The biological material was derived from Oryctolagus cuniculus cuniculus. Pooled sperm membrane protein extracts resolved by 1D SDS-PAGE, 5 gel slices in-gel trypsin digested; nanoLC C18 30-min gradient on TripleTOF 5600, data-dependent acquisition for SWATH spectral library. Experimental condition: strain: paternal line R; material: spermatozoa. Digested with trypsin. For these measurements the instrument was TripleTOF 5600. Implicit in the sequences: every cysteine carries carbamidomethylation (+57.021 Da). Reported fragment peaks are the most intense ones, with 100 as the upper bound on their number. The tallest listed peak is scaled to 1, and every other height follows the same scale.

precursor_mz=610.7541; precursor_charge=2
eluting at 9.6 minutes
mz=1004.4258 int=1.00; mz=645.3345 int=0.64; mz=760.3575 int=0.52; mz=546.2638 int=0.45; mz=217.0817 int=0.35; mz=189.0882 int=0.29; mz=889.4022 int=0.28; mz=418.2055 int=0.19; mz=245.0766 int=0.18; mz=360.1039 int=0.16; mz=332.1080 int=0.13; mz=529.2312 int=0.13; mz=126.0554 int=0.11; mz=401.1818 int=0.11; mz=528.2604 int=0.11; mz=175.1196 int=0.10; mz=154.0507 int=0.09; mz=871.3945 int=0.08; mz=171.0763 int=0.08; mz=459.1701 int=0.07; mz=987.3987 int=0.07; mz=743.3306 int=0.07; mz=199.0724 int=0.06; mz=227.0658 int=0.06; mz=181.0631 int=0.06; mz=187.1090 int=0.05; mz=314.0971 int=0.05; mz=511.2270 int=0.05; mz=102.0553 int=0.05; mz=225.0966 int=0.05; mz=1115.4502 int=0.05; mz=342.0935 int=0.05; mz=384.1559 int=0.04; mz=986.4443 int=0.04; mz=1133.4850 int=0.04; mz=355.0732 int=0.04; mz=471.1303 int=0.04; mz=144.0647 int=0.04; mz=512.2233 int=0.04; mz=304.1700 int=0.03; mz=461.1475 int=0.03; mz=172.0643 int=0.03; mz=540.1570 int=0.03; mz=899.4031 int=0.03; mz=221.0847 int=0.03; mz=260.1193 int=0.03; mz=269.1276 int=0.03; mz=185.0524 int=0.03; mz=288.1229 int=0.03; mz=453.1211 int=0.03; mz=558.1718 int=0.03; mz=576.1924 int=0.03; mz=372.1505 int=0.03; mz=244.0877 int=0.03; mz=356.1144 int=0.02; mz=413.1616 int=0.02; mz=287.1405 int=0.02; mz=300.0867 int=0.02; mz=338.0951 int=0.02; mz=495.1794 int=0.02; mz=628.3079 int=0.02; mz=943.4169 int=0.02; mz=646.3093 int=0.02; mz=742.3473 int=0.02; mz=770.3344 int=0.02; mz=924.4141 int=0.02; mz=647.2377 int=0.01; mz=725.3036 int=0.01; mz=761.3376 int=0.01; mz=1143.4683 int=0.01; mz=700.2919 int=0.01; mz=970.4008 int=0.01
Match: SEDEDVQNER
Match confidence: 0.99
PTMs: none
Intensity explained: 80%
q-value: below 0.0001
Precursor neutral mass: 1219.494 Da
Residues the ladder does not order: N8-E9
What each peak is: [(1004.4258, "y8"), (645.3345, "y5"), (760.3575, "y6"), (546.2638, "y4"), (217.0817, "b2"), (189.0882, "a2"), (889.4022, "y7"), (418.2055, "y3"), (245.0766, "internal-ED"), (360.1039, "internal-DED"), (332.1080, "b3"), (529.2312, "y4-NH3"), (401.1818, "y3-NH3"), (528.2604, "y4-H2O"), (175.1196, "y1"), (871.3945, "y7-H2O"), (459.1701, "internal-DEDV"), (987.3987, "y8-NH3"), (743.3306, "y6-NH3"), (199.0724, "b2-H2O"), (227.0658, "internal-ED-H2O"), (314.0971, "b3-H2O"), (102.0553, "imm(E)"), (1115.4502, "y9-H2O"), (342.0935, "internal-DED-H2O"), (1133.4850, "y9"), (461.1475, "b4"), (558.1718, "b5-H2O"), (372.1505, "internal-QNE"), (287.1405, "y2-NH3"), (628.3079, "y5-NH3"), (742.3473, "y6-H2O")]